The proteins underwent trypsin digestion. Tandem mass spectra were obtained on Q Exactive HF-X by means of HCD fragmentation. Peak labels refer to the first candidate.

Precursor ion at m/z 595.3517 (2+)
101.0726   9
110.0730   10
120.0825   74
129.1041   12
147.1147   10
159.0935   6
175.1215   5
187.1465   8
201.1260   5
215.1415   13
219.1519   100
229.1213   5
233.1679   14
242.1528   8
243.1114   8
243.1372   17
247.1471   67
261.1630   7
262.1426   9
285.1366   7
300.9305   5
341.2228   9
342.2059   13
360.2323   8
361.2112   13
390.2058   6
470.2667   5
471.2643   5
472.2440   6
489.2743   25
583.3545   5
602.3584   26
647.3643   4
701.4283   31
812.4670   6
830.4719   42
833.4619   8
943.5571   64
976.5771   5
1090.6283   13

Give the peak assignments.
imm Q at 101.0726 | imm F at 120.0825 | y1-H2O at 129.1041 | y1 at 147.1147 | int(EV-CO) at 201.1260 | int(LE-CO) at 215.1415 | a2 at 219.1519 | int(EV) at 229.1213 | int(FL-CO) at 233.1679 | int(IQ) at 242.1528 | int(LE) at 243.1372 | b2 at 247.1471 | int(FL) at 261.1630 | y2 at 262.1426 | int(VIQ) at 341.2228 | int(LEV) at 342.2059 | b3 at 360.2323 | y3 at 361.2112 | int(FLE) at 390.2058 | int(EVIQ) at 470.2667 | b4-H2O at 471.2643 | y4-NH3 at 472.2440 | b4 at 489.2743 | y5 at 602.3584 | b6 at 701.4283 | b7-NH3 at 812.4670 | y7 at 830.4719 | y8 at 943.5571 | y9 at 1090.6283

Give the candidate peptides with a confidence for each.
VFLEVIQVDK [0.99]

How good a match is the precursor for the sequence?
The m/z calculates to 595.3450, so the error is +11.3 ppm.

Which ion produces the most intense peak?
Identity of m/z 219.1519: a2 - the first 2 residues (VF), charge 1+, minus CO.